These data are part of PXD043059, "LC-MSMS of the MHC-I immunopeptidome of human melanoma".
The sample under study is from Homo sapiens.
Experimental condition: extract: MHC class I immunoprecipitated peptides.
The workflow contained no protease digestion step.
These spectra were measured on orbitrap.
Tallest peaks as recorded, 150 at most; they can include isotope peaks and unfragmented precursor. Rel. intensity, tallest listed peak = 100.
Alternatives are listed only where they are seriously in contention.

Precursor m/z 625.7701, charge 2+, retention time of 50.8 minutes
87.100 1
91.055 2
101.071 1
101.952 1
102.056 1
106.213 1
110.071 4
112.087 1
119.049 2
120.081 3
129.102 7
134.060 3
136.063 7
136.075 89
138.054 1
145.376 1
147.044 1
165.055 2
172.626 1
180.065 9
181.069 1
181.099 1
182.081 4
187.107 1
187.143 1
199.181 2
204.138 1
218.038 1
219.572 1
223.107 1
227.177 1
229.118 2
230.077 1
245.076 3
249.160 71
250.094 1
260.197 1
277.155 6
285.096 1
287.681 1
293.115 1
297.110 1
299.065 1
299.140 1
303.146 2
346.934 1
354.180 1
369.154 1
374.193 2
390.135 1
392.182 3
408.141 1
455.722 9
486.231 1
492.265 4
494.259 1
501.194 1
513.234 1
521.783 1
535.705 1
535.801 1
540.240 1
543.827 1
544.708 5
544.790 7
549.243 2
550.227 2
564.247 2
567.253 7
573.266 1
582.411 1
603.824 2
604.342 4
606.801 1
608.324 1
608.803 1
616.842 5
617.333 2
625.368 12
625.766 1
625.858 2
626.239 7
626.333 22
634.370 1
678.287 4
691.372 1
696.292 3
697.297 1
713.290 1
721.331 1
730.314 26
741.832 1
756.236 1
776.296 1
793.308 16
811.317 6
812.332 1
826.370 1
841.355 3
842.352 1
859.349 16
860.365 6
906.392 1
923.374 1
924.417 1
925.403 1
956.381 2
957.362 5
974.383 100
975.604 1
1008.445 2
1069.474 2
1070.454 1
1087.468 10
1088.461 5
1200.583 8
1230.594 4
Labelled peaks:
102.056  immonium E
112.087  immonium R-17
136.075  immonium Y
182.081  y1
229.118  internal ID
230.077  internal ND
245.076  internal DE
249.160  a2
277.155  b2
293.115  internal EY
297.110  y2
392.182  b3
408.141  internal DEY
549.243  y4-18
550.227  y4-17
567.253  y4
625.766  precursor(2+)
713.290  y5-17
730.314  y5
841.355  y6-18
842.352  y6-18 M+1
859.349  y6
956.381  y7-18
957.362  y7-17
974.383  y7
1070.454  y8-17
1087.468  y8
Best hit: YIDEYRNDY (firm, 99%)
Modified residues: none
Calculated mass: 1249.5251 Da
Precursor error: +0.4 ppm
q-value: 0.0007
From protein: Dual specificity protein kinase CLK1 (CLK1, P49759)